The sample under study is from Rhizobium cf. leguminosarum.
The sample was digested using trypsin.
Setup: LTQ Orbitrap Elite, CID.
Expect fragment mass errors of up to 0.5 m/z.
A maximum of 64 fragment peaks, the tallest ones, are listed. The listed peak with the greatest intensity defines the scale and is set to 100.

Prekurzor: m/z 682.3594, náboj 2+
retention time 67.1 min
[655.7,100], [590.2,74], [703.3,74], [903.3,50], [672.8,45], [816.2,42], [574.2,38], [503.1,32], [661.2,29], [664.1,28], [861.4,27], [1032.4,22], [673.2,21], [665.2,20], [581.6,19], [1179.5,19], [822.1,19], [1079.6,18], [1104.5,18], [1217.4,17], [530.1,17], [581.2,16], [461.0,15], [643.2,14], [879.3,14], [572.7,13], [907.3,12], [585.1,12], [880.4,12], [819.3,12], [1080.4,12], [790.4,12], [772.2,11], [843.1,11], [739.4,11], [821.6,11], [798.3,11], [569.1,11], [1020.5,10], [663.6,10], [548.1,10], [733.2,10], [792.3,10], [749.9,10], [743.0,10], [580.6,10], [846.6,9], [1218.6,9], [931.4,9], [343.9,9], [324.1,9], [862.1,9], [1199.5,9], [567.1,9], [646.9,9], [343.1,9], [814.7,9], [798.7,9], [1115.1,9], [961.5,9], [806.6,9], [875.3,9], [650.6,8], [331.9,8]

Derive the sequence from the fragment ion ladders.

Precursor record: m/z 682.3594 | charge 2+ | neutral mass 1362.704 Da.

We read the y series from the C-terminus, starting from water plus a proton (19.018):
y(n) 503.1: +484.1 = a gap, left open
y(n) 574.2: +71.1 = A
y(n) 703.3: +129.1 = E
y(n) 816.2: +112.9 = L/I
y(n) 903.3: +87.1 = S
y(n) 1032.4: +129.1 = E
y(n) 1179.5: +147.1 = F
Last y -> MH+ (whole peptide): 184.2 = a gap (could be A + L/I, or P + S, in either order)

The b ions, taken from the N-terminus, build up from a proton (1.007):
b(n) 331.9: +330.9 = a gap, left open
b(n) 461.0: +129.1 = E
b(n) 548.1: +87.1 = S
b(n) 661.2: +113.1 = L/I
b(n) 790.4: +129.2 = E
b(n) 861.4: +71.0 = A
b(n) 1104.5: +243.1 = a gap (could be D + K/Q, or E + N, or G + W, or R + S, in either order)
b(n) 1217.4: +112.9 = L/I
Delta (MH+ - H2O - last b): 128.3 = K/Q

Partial sequence: <184.2>FESLEA<243.1>L(K/Q). L = Leu or Ile.

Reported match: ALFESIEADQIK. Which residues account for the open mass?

The gap of 184.2 is AL, calculated 184.121.
The gap of 243.1 is DQ, calculated 243.086.
Whole peptide: calculated 1362.703 Da, measured 1362.704.

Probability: 99%
Annotated peaks:
503.1,y4
574.2,y5
703.3,y6
816.2,y7
903.3,y8
1032.4,y9
1179.5,y10
590.2,y10^2+
646.9,y11^2+
331.9,b3
461.0,b4
548.1,b5
661.2,b6
790.4,b7
861.4,b8
1104.5,b10
1217.4,b11
798.3,y7-18
530.1,b5-18
643.2,b6-18
772.2,b7-18
1199.5,b11-18
673.2,precursor-18^2+